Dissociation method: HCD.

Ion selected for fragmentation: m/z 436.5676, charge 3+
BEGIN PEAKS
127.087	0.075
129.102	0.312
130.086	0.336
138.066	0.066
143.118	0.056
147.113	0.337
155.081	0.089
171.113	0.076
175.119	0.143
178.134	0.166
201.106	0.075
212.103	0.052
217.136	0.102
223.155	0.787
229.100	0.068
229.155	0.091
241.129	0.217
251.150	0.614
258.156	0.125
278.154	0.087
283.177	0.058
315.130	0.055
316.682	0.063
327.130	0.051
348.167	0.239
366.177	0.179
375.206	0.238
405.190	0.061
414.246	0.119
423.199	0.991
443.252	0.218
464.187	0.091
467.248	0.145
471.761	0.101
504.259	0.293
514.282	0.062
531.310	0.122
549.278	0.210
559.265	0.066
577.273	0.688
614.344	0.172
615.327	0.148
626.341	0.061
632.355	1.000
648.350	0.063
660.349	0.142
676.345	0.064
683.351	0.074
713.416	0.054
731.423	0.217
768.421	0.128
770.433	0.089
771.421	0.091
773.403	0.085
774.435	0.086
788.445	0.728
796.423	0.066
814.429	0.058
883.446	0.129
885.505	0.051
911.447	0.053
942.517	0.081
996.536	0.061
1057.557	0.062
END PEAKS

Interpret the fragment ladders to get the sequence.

The neutral mass is 1306.681 Da for the 3+ precursor at m/z 436.5676.

We read the y series from the C-terminus, starting from water plus a proton (19.018):
y1 147.113: +128.095 = K
y2 278.154: +131.041 = M
y3 375.206: +97.052 = P
y4 531.310: +156.104 = R
y5 632.355: +101.045 = T
y6 731.423: +99.068 = V
y7 788.445: +57.022 = G
y8 885.505: +97.060 = P
y9 942.517: +57.012 = G
From: last y ion; to: whole peptide (MH+); difference: 365.17 = an open gap

Reading from the N-terminal end, the b series starts at a proton (1.007):
b2 251.150: +250.143 = possibly H + L/I (order not shown)
b3 366.177: +115.027 = D
b4 423.199: +57.022 = G
b6 577.273: +154.074 = possibly G + P (order not shown)
b7 676.345: +99.072 = V

From these steps alone: [250.143 Da]DGPGVTRPMK.

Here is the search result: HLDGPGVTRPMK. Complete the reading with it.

250.143 Da is HL, whose residues add up to 250.143.
Peptide mass: 1306.682 Da (calculated).

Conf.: 99%
Annotated peaks: y1 at 147.113, y2 at 278.154, y3 at 375.206, y4 at 531.310, y5 at 632.355, y5^2 at 316.682, y6 at 731.423, y7 at 788.445, y8 at 885.505, y8^2 at 443.252, y9 at 942.517, y9^2 at 471.761, b2 at 251.150, b3 at 366.177, b4 at 423.199, b4^2 at 212.103, b6 at 577.273, b7 at 676.345, b9^2 at 467.248, y1-H2O at 129.102, y1-NH3 at 130.086, y4-NH3 at 514.282, y5-H2O at 614.344, y5-NH3 at 615.327, y6-H2O at 713.416, y7-H2O at 770.433, y7-NH3 at 771.421, b3-H2O at 348.167, b4-H2O at 405.190, b6-H2O at 559.265, a2 at 223.155, a6 at 549.278, a7 at 648.350, int(GP-CO) at 127.087, int(GP) at 155.081, int(PM-CO) at 201.106, int(PM) at 229.100, int(TR) at 258.156, int(DGPG) at 327.130, int(GVTR) at 414.246